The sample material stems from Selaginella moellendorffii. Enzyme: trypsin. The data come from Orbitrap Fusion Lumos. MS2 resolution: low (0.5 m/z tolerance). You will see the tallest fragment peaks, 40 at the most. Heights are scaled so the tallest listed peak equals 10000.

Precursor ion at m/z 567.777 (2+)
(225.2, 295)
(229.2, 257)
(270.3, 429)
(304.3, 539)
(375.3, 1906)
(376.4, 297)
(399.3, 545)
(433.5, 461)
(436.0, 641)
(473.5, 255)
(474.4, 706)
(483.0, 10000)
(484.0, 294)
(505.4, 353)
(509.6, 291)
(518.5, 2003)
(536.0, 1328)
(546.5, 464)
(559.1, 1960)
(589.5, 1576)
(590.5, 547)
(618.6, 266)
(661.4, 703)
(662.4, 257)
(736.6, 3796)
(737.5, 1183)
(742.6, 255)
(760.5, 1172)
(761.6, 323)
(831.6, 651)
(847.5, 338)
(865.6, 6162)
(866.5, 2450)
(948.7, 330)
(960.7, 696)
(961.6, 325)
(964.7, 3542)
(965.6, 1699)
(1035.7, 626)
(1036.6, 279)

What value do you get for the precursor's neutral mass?
Neutral mass = 2 × (m/z − 1.00728) = 1133.539 Da.

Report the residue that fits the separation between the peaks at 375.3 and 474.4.
Spacing 99.1 -> valine (V), residue mass 99.1.

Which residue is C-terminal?
The residue is arginine (R).

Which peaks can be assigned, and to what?
270.3 -> b3+, 304.3 -> y2+, 375.3 -> y3+, 376.4 -> y3+ isotope, 399.3 -> b4+, 433.5 -> y7++, 474.4 -> y4+, 483.0 -> y8++, 518.5 -> y9++ or a5+, 546.5 -> b5+, 559.1 -> precursor-H2O++, 589.5 -> y5+, 590.5 -> y5+ isotope, 661.4 -> b6+, 662.4 -> b6+ isotope, 736.6 -> y6+, 737.5 -> y6+ isotope, 742.6 -> b7-H2O+, 760.5 -> b7+, 761.6 -> b7+ isotope, 831.6 -> b8+, 847.5 -> y7-H2O+, 865.6 -> y7+, 866.5 -> y7+ isotope, 960.7 -> b9+, 961.6 -> b9+ isotope, 964.7 -> y8+, 965.6 -> y8+ isotope, 1035.7 -> y9+, 1036.6 -> y9+ isotope

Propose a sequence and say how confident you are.
VAVEM[+15.9949]DVAER
Match probability: 99%